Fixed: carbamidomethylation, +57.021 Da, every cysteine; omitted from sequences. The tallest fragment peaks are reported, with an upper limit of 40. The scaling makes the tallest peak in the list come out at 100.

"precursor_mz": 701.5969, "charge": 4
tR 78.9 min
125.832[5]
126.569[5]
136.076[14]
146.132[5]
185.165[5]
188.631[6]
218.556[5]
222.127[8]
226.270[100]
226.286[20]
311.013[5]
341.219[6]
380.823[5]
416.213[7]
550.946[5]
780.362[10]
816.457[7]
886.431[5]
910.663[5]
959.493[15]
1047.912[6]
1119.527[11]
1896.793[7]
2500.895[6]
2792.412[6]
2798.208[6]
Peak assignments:
m/z 959.493: y9
m/z 136.076: immonium Y
m/z 1119.527: y10
m/z 780.362: y14++
m/z 816.457: b7
m/z 416.213: y4
m/z 341.219: b3
m/z 185.165: a2
Proposed sequence: VLQAIQYVQSNPDEVCPAGW(kyn)KPGDK, 0.35; else something unlisted, 0.65

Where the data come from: Species listed for the study: Synechocystis sp. PCC 6803 and Chlamydomonas reinhardtii. The sample: extract: co-immunoprecipitation eluate, in-gel trypsin digest. Digestion protease: trypsin. The technique used to fragment the peptides was HCD.